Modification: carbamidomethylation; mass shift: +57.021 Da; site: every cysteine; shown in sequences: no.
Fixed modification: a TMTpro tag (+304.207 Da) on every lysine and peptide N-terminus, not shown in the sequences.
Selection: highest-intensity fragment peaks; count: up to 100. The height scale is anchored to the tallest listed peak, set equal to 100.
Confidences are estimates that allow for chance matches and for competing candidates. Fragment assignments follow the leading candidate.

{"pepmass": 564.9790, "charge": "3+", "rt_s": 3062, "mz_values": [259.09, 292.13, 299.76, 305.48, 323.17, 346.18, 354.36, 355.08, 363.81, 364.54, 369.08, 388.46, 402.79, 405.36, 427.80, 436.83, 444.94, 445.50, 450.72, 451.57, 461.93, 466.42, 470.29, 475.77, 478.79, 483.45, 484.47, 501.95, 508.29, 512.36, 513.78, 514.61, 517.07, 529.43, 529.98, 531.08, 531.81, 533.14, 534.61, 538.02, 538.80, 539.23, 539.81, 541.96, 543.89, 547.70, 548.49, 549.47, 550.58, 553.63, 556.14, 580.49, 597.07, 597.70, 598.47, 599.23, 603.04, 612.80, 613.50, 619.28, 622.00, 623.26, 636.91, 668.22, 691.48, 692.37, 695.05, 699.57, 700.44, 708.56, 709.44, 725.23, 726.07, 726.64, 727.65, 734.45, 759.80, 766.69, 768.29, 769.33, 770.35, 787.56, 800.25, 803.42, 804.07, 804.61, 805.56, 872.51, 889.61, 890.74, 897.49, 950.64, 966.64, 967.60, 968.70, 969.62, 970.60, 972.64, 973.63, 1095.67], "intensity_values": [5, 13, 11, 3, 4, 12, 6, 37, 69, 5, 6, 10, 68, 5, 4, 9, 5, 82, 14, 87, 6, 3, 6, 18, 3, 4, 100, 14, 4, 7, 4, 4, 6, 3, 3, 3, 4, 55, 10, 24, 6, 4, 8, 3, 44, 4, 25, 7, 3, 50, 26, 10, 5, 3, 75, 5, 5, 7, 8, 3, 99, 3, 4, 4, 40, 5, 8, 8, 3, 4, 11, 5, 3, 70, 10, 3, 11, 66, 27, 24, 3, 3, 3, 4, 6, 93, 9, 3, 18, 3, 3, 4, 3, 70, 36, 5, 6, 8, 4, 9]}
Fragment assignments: {"451.57": "y1 +K", "598.47": "y2 +M(ox)", "299.76": "y2++", "726.64": "y3 +Q", "363.81": "y3++", "889.61": "y4 +Y", "445.50": "y4++", "501.95": "y5++ +L", "691.48": "b4", "346.18": "b4++", "804.61": "b5 +L", "402.79": "b5++", "967.60": "b6 +Y", "484.47": "b6++", "1095.67": "b7 +Q", "548.49": "b7++", "622.00": "b8++ +M(ox)", "580.49": "y2-H2O", "708.56": "y3-H2O", "709.44": "y3-NH3", "692.37": "b4 iso1", "727.65": "y3 iso1", "805.56": "b5 iso1", "890.74": "y4 iso1", "968.70": "b6 iso1"}
Rank 1: GTNNLYQM(ox)K 99%
Calculated monoisotopic mass: 1691.9162 Da
Precursor mass error: -0.6 ppm
Cleavages seen: 5 of 8
Neutral mass: 1691.915 Da

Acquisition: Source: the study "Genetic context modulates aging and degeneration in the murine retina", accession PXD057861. The sample analysed here came from Mus musculus. Proteins were proteolysed with trypsin. Recorded with CID fragmentation (instrument: Orbitrap Eclipse). The fragment scans are low resolution (about ±0.5 m/z).